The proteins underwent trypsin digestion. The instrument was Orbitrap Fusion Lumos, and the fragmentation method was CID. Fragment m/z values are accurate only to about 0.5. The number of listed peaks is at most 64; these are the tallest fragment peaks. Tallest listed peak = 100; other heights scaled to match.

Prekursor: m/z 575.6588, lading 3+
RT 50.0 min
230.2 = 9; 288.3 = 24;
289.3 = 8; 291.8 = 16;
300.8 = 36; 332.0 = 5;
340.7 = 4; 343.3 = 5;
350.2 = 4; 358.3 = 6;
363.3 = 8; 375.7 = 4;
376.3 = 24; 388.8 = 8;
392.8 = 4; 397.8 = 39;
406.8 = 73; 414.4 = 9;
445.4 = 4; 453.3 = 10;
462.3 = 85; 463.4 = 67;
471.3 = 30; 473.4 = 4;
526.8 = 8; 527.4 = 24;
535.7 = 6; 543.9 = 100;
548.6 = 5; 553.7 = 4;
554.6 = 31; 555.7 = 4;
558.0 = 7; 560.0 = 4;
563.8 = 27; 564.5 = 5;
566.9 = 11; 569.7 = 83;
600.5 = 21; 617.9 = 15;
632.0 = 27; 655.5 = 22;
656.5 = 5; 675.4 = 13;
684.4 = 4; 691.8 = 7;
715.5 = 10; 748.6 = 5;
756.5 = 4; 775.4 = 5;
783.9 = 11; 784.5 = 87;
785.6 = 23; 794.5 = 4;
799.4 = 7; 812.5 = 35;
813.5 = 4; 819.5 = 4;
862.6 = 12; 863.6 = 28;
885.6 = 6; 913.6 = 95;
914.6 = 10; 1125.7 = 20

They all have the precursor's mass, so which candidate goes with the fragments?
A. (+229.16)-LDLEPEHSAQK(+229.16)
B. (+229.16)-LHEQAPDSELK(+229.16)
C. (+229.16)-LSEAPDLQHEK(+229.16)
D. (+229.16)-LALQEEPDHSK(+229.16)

(+229.16)-LALQEEPDHSK(+229.16), labeled D.

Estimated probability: 0.99
Annotated peaks: 300.8 (y3++), 343.3 (b1), 376.3 (y1), 392.8 (b5++), 406.8 (y5++), 414.4 (b2), 445.4 (y2-H2O), 463.4 (y2), 471.3 (y6++), 527.4 (b3), 535.7 (y7++), 554.6 (b8-H2O++), 563.8 (b8++), 569.7 (precursor-H2O+++), 600.5 (y3), 632.0 (b9++), 655.5 (b4), 675.4 (b10++), 715.5 (y4), 784.5 (b5), 785.6 (b5 13C), 794.5 (y5-H2O), 812.5 (y5), 813.5 (y5 13C), 913.6 (b6), 914.6 (b6 13C), 1125.7 (b8)